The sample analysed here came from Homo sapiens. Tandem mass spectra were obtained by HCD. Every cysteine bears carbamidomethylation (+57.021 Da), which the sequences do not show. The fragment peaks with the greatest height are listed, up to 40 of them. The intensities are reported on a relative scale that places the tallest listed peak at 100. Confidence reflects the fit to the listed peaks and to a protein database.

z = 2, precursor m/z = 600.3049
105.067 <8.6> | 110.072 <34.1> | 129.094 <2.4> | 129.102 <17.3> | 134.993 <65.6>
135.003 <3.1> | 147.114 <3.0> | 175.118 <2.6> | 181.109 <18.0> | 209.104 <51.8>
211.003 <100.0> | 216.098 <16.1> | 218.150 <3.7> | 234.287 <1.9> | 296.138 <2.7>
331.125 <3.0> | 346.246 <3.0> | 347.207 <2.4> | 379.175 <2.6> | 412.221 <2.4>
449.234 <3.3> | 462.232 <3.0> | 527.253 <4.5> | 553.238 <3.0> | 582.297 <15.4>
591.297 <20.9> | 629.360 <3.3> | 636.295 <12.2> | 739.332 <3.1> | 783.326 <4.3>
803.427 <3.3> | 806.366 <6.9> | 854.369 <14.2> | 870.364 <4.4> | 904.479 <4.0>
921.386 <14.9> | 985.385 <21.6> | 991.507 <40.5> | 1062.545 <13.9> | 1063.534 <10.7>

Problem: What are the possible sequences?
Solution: HASTSSPADKAK (0.99)

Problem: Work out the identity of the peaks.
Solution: 147.114 is y1, 218.150 is y2, 346.246 is y3, 629.360 is y6, 803.427 is y8, 904.479 is y9, 991.507 is y10, 1062.545 is y11, 209.104 is b2, 296.138 is b3, 739.332 is b8, 854.369 is b9, 527.253 is b11++, 129.102 is y1-H2O, 379.175 is b4-H2O, 553.238 is b6-H2O, 181.109 is a2, 591.297 is prec-H2O++, 412.221 is int PADK, 110.072 is H immonium

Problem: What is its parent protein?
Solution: E3 ubiquitin-protein ligase UBR4 (UBR4, Q5T4S7), residues 1758 to 1769.

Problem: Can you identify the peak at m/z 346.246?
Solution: Peak m/z 346.246 -> y3: the last 3 residues (KAK), charge 1+.

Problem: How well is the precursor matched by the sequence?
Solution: The error is +0.9 ppm, given a calculated m/z of 600.3044.

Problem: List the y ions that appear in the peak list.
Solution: y1, y2, y3, y6, y8, y9, y10 and y11.